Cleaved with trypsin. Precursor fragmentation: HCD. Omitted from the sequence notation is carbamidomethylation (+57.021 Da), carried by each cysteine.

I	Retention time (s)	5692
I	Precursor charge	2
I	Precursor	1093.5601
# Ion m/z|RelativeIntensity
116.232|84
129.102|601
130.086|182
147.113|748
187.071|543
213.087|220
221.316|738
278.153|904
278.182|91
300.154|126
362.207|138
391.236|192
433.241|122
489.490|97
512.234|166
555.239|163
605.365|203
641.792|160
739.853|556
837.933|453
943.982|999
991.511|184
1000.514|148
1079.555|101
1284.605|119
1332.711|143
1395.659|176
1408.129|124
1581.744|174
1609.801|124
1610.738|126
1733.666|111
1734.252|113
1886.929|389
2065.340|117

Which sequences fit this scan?
GEIPDLNDILDRDDLTIMK
Reliability: 99%
Close rivals: n/a

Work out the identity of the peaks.
y1 147.113
y2 278.153
y3 391.236
y5 605.365
y8 991.511
y11 1332.711
y14++ 837.933
y16 1886.929
y16++ 943.982
y17++ 1000.514
b2 187.071
b3 300.154
b5 512.234
b14 1581.744
y1-H2O 129.102
y1-NH3 130.086
int(PD) 213.087
int(PDLND) 555.239